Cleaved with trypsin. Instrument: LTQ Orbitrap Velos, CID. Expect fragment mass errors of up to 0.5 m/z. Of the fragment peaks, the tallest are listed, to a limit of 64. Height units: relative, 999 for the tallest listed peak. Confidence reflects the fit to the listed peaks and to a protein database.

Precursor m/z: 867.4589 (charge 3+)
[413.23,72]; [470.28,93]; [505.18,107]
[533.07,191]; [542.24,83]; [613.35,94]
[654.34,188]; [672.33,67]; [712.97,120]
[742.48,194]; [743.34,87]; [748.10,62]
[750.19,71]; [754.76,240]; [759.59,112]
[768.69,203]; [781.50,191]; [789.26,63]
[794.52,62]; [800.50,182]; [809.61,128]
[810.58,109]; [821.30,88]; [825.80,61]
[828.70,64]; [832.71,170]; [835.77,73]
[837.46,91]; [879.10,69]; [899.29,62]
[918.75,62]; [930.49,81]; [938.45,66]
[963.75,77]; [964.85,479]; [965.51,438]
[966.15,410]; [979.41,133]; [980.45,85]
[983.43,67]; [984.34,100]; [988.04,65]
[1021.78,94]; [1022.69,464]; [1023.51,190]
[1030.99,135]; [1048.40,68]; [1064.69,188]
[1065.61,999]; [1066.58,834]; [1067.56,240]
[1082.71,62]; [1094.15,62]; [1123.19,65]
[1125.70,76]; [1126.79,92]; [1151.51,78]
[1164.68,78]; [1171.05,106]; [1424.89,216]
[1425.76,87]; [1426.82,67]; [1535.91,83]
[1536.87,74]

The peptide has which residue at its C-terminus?
R, arginine.

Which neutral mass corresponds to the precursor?
It is 2599.355 Da, since (m/z − 1.00728) × 3 gives that value.

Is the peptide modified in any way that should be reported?
Yes, list a heavy SILAC label on K12 and a heavy SILAC label on R24.

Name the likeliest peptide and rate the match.
DSGPLSDPITGK[Label:13C(6)15N(2)]PYVPLLEAEEVR[Label:13C(6)15N(4)] (confidence 99%)

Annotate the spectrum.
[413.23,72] y3; [470.28,93] b5; [505.18,107] unknown
[533.07,191] unknown; [542.24,83] y4; [613.35,94] y5
[654.34,188] b7-H2O; [672.33,67] b7; [712.97,120] y12++
[742.48,194] y6; [743.34,87] y6 isotope; [748.10,62] unknown
[750.19,71] unknown; [754.76,240] unknown; [759.59,112] b15-H2O++
[768.69,203] b15++; [781.50,191] unknown; [789.26,63] unknown
[794.52,62] unknown; [800.50,182] y22+++ or y14-H2O++; [809.61,128] y14++
[810.58,109] unknown; [821.30,88] unknown; [825.80,61] unknown
[828.70,64] unknown; [832.71,170] unknown; [835.77,73] unknown
[837.46,91] y7-H2O; [879.10,69] unknown; [899.29,62] unknown
[918.75,62] unknown; [930.49,81] b18++; [938.45,66] unknown
[963.75,77] unknown; [964.85,479] y17++; [965.51,438] unknown
[966.15,410] unknown; [979.41,133] unknown; [980.45,85] unknown
[983.43,67] b10; [984.34,100] unknown; [988.04,65] unknown
[1021.78,94] unknown; [1022.69,464] y18++; [1023.51,190] unknown
[1030.99,135] unknown; [1048.40,68] unknown; [1064.69,188] unknown
[1065.61,999] y9; [1066.58,834] y9 isotope; [1067.56,240] unknown
[1082.71,62] unknown; [1094.15,62] unknown; [1123.19,65] unknown
[1125.70,76] unknown; [1126.79,92] unknown; [1151.51,78] unknown
[1164.68,78] y10; [1171.05,106] y21++; [1424.89,216] y12
[1425.76,87] y12 isotope; [1426.82,67] unknown; [1535.91,83] b15
[1536.87,74] b15 isotope

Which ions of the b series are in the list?
b5, b7, b10, b15 and b18.